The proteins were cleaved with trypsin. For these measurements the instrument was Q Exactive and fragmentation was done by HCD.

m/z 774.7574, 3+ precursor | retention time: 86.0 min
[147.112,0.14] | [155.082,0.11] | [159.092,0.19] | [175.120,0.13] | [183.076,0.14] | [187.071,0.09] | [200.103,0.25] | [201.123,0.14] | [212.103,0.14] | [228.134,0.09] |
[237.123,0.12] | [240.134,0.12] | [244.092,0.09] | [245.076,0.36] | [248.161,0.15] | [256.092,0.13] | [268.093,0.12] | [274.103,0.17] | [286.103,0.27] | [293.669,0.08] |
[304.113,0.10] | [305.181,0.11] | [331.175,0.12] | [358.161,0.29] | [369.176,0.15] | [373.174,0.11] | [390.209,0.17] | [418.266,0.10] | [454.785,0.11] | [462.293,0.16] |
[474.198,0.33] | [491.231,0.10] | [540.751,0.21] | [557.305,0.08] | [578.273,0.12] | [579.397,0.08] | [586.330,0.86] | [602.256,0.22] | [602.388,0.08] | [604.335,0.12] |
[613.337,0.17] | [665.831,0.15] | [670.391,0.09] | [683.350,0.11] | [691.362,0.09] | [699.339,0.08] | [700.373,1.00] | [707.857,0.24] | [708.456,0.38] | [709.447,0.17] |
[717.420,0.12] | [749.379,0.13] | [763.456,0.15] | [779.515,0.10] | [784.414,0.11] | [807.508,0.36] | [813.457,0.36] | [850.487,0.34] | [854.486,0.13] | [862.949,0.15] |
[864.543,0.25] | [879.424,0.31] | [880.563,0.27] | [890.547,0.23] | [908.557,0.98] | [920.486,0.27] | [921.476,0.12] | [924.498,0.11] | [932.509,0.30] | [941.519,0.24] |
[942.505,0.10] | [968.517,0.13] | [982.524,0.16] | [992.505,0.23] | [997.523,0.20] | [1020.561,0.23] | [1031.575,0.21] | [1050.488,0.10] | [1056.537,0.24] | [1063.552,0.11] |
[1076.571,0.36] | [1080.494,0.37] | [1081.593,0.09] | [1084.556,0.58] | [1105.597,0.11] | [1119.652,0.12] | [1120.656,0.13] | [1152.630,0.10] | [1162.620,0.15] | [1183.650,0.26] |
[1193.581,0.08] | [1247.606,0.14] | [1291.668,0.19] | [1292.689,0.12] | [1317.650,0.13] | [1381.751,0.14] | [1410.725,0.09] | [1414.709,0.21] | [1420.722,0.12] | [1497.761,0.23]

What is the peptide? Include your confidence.
RPVILEVTPGGFDQINPVTNR
Probability: 0.99

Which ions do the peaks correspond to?
700.373 → y6
908.557 → b8
586.330 → y5
813.457 → y7
807.508 → b7
474.198 → internal-PGGFD
880.563 → a8
707.857 → y13++
941.519 → y8
1056.537 → y9
890.547 → b8-H2O
602.256 → internal-PGGFDQ
1414.709 → y13
390.209 → y3
212.103 → internal-PGG
1381.751 → b13
1317.650 → y12
175.120 → y1
1120.656 → b11 isotope
749.379 → y14-H2O++
1119.652 → b11
454.785 → b8++
683.350 → y6-NH3
779.515 → a7
579.397 → b5
293.669 → y5++
699.339 → y13-NH3++